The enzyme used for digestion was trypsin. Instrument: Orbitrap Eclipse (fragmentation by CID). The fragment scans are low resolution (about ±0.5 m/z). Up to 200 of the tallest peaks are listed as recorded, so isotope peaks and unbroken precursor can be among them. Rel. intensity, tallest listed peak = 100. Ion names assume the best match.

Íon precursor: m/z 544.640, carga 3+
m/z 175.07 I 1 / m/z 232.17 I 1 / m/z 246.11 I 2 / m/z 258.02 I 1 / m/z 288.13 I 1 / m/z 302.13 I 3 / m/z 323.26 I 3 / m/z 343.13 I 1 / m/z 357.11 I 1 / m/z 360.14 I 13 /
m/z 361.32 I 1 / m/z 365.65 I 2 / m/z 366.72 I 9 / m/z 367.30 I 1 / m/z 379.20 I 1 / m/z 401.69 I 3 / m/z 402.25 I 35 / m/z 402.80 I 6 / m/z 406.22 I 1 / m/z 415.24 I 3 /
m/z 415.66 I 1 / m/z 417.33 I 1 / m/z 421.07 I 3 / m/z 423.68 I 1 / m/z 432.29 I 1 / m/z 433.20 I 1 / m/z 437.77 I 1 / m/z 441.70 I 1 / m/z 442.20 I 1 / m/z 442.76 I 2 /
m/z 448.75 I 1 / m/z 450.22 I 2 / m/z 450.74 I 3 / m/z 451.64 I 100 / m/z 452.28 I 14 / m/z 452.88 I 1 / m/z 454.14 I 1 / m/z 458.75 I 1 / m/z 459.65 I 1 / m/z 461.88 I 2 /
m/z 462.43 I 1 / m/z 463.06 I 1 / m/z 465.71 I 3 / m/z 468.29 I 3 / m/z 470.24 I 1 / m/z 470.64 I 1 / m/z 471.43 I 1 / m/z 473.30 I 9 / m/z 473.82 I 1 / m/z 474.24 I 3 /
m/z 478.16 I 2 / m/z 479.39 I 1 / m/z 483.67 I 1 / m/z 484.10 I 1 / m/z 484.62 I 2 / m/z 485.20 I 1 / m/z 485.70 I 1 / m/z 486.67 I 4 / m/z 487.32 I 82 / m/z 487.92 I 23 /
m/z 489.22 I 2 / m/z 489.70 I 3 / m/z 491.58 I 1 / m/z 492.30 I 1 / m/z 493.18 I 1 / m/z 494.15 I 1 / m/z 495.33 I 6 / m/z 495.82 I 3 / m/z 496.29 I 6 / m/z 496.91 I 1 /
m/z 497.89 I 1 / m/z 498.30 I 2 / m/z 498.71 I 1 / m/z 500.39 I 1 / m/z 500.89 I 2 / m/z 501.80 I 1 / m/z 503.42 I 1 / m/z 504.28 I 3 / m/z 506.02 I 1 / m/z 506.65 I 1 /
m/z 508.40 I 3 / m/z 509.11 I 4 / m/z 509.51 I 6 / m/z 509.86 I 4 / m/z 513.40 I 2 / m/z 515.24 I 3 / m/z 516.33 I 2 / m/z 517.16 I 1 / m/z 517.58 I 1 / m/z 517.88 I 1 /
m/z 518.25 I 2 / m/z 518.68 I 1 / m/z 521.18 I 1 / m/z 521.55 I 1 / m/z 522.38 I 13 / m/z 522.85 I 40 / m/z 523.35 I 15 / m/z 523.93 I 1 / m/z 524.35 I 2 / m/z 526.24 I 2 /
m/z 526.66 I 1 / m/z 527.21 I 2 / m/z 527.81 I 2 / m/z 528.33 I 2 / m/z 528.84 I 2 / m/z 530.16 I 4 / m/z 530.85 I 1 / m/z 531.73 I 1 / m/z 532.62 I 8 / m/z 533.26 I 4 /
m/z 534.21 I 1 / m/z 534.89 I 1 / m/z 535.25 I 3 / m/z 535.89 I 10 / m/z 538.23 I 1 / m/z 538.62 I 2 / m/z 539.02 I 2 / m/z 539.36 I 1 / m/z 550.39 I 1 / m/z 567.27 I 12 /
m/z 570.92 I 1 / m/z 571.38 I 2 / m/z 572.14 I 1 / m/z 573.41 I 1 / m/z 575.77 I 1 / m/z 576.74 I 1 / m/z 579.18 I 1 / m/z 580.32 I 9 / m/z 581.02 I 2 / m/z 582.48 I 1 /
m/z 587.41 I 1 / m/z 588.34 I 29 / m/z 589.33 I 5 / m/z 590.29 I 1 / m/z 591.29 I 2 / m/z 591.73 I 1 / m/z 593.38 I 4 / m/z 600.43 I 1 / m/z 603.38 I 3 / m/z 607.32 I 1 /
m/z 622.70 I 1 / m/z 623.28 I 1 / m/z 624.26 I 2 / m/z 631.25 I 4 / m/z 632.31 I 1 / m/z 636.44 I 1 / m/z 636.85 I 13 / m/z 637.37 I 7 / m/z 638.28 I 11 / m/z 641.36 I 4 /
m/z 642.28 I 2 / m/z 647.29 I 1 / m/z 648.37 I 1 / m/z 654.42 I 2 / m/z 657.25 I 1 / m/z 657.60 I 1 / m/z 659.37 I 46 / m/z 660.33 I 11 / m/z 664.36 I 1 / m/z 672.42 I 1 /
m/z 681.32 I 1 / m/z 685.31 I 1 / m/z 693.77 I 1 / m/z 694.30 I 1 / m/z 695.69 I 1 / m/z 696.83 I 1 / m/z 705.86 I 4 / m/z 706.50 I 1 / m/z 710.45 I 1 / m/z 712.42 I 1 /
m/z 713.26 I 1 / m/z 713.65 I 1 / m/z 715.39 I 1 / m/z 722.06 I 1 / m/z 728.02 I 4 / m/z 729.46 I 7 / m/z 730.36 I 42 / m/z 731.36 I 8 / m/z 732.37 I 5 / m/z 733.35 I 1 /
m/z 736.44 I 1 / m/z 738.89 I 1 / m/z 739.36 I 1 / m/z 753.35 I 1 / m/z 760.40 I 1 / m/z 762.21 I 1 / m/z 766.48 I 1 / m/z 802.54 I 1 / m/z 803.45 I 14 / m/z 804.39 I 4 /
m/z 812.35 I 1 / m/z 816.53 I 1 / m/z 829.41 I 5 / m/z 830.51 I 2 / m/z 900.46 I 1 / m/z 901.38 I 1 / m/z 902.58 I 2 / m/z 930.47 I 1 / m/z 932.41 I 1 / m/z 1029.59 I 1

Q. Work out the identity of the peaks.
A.
| m/z | ion |
|---|---|
| 246.11 | y2 +AR |
| 360.14 | y3 +N |
| 473.30 | y4 +L |
| 588.34 | y5 +D |
| 659.37 | y6 +A |
| 730.36 | y7 +A |
| 365.65 | y7++ |
| 829.41 | y8 +V |
| 415.24 | y8++ |
| 450.74 | y9++ +A |
| 515.24 | y10++ +E |
| 504.28 | b2 +[+304.2071]-QA |
| 603.38 | b3 +V |
| 366.72 | b4++ +E |
| 803.45 | b5 +A |
| 402.25 | b5++ |
| 902.58 | b6 +V |
| 451.64 | b6++ |
| 487.32 | b7++ +A |
| 522.85 | b8++ +A |
| 580.32 | b9++ +D |
| 636.85 | b10++ +L |
| 729.46 | b12++ +NA |
| 641.36 | y6-H2O |
| 361.32 | y3 isotope |
| 589.33 | y5 isotope |
| 660.33 | y6 isotope |
| 731.36 | y7 isotope |
| 804.39 | b5 isotope |
| 830.51 | y8 isotope |

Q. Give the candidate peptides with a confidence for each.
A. {"[+304.2071]-QAVEAVAADLNAR": "99%"}

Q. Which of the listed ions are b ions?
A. b2, b3, b4, b5, b6, b7, b8, b9, b10 and b12.

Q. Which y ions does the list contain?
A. y2, y3, y4, y5, y6, y7, y8, y9 and y10.